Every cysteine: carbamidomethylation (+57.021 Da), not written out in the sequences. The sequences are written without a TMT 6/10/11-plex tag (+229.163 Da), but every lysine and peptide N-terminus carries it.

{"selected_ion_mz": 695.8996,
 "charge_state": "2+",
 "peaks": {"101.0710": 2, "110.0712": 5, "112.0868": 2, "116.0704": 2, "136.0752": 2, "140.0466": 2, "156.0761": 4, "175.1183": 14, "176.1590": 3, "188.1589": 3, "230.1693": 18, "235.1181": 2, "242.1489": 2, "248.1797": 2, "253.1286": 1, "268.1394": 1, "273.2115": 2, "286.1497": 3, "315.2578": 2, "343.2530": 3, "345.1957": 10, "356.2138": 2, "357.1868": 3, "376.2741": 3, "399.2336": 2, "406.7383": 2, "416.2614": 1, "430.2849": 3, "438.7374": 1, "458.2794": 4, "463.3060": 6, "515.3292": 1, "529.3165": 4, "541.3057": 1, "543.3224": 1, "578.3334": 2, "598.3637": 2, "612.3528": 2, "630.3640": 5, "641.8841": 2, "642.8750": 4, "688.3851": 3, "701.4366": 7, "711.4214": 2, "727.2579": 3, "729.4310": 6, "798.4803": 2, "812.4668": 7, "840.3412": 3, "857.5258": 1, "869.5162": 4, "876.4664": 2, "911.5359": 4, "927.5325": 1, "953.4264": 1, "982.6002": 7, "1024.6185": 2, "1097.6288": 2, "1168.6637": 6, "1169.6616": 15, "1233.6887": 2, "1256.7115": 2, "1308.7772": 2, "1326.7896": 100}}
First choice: DLATVM(ox)VLQR, 0.99
Modified residues: oxidation on M6 | Molecular formula: C57[13C]4H108N15[15N]O18S | Bonds covered: 8 of 9 | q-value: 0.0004 | Source protein: Spectrin beta chain (NEMVEDRAFT_v1g165235, A7S1C0) | Position in protein: 965-974 | Precursor neutral mass: 1389.785 Da
Labelled peaks:
y1	175.1183
y3	416.2614
y4	515.3292
b1	345.1957
b2	458.2794
b3	529.3165
b4	630.3640
b5	729.4310
b6	876.4664
y2-NH3	286.1497
y3-NH3	399.2336
y5-CH4SO	598.3637
y7-CH4SO	798.4803
y8-CH4SO	869.5162
y9-CH4SO	982.6002
b4-H2O	612.3528
b5-H2O	711.4214
b6-CH4SO	812.4668
b7-CH4SO	911.5359
b8-CH4SO	1024.6185
a2	430.2849
a5	701.4366
Q immonium	101.0710
R-NH3 immonium	112.0868
cleaved tag	230.1693

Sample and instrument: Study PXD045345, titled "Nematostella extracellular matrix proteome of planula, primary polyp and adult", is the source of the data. Sample from Nematostella vectensis. Sample conditions: material: decellularized mesoglea (extracellular matrix). Digestion: trypsin. The spectra were recorded on Q Exactive.